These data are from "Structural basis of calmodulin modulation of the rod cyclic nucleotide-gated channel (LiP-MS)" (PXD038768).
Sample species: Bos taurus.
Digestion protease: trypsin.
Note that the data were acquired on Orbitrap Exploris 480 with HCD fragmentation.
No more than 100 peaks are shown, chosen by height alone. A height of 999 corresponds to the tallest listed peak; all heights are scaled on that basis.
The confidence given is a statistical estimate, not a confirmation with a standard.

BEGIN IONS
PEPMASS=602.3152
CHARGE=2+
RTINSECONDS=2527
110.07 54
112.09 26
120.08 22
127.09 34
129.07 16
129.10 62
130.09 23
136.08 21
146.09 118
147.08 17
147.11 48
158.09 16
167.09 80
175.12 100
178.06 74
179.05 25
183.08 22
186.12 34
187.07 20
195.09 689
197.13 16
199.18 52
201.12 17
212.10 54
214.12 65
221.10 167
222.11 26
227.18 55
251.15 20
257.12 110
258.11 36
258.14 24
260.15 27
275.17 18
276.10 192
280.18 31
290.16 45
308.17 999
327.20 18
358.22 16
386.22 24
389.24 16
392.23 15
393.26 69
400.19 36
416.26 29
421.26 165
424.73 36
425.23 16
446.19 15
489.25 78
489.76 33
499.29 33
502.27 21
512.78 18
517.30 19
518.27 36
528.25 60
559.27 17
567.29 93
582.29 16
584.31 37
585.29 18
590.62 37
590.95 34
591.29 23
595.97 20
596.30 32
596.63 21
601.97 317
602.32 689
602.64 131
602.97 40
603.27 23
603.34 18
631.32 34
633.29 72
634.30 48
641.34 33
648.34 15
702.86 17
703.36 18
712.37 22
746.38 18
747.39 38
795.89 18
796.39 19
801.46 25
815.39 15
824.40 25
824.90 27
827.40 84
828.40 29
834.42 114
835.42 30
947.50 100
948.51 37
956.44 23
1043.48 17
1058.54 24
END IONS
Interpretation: (+57.02)-AQISTEQLEK
Posterior probability: 0.40
Lower-ranked matches: none of these (0.60)
Neutral mass: 1202.616 Da
Fragment ions:
- b1, 129.07
- y1-H2O, 129.10
- y1-NH3, 130.09
- y1, 147.11
- b2, 257.12
- y2-H2O, 258.14
- y3, 389.24
- y4-H2O, 499.29
- y4, 517.30
- y6, 747.39
- b7, 815.39
- y7, 834.42
- y7 13C, 835.42
- y8, 947.50
- y8 13C, 948.51
- y9-NH3, 1058.54